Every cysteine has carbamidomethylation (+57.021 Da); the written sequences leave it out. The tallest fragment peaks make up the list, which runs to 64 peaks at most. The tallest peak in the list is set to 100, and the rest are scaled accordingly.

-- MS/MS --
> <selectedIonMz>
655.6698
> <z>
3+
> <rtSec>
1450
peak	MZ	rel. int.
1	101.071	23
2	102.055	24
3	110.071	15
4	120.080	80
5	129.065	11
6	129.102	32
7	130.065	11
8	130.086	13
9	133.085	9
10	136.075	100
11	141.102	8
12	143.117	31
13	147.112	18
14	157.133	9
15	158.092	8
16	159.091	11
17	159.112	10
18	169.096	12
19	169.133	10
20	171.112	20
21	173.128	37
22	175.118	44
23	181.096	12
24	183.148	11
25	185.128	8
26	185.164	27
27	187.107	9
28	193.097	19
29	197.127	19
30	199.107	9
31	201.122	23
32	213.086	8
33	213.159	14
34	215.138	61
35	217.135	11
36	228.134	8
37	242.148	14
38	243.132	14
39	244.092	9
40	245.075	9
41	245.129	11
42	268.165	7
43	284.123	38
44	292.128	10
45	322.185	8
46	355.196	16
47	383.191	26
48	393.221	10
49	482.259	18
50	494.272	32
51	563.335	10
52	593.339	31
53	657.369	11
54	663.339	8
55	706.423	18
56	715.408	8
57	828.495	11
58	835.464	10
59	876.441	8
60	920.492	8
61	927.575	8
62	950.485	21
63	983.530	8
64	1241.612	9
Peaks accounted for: 175.118 y1 +R, 322.185 y2 +F, 393.221 y3 +A, 494.272 y4 +T, 593.339 y5 +V, 706.423 y6 +L, 835.464 y7 +E, 950.485 y8 +D, 1241.612 y10 +YQ, 243.132 b2 +EI, 158.092 y1-NH3, 102.055 a1, 215.138 a2, 141.102 int. PA-CO, 169.096 int. PA, 173.128 int. VT-CO, 185.164 int. LV-CO, 201.122 int. VT, 213.159 int. LV, 244.092 int. QD, 245.075 int. DE, 284.123 int. PAD, 292.128 int. YQ, 383.191 int. PADV, 482.259 int. PADVV, 101.071 immonium Q, 120.080 immonium F, 136.075 immonium Y
Best hit: EIPADVVYQDELVTAFR
Probability: 99%
Modifications: none; Molecular formula: C89H137N21O29; Mass error: -0.8 ppm; Intensity explained: 62%; Bonds covered: 10 of 16; Observed mass: 1963.988 Da; Order not shown by the fragments: E1-I2, P3-V7, Y8-Q9

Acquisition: Cleaved with trypsin. Spectra were acquired by HCD fragmentation; the instrument was Q Exactive HF.